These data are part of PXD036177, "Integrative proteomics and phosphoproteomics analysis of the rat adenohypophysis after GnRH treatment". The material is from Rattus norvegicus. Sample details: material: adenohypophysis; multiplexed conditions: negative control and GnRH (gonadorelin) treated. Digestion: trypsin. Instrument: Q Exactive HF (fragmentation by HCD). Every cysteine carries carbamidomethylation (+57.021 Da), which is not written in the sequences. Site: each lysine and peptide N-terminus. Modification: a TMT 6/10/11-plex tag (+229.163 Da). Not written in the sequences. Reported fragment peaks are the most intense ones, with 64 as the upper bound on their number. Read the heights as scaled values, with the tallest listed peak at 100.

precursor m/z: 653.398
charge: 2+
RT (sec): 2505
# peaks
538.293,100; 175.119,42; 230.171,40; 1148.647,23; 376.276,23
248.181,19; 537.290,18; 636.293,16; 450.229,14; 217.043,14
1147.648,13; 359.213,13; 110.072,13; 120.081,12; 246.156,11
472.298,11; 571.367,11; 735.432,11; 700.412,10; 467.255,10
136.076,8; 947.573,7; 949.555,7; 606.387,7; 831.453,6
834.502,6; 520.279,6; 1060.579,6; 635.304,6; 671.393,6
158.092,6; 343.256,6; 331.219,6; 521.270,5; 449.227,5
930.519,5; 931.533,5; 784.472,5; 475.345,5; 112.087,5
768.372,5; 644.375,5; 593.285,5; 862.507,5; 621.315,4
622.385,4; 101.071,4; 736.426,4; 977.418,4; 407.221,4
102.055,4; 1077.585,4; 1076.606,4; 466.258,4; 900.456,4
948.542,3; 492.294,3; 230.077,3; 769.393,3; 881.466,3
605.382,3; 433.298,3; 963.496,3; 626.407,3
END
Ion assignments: 102.06 = Imm-E, 230.17 = whole tag, 331.22 = a1, 359.21 = b1, 376.28 = y1, 472.30 = b2, 475.35 = y2, 571.37 = b3, 606.39 = y3, 700.41 = b4, 735.43 = y4, 831.45 = b5, 834.50 = y5, 930.52 = b6, 947.57 = y6
Potential peptides: {"ELVEMVK": 0.99}
Modified residues: only the fixed ones
Formula: C53[13C]8H106N10[15N]2O16S
Theoretical neutral mass: 1304.7780 Da
Share of listed intensity explained: 26%
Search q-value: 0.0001
Precursor neutral mass: 1304.781 Da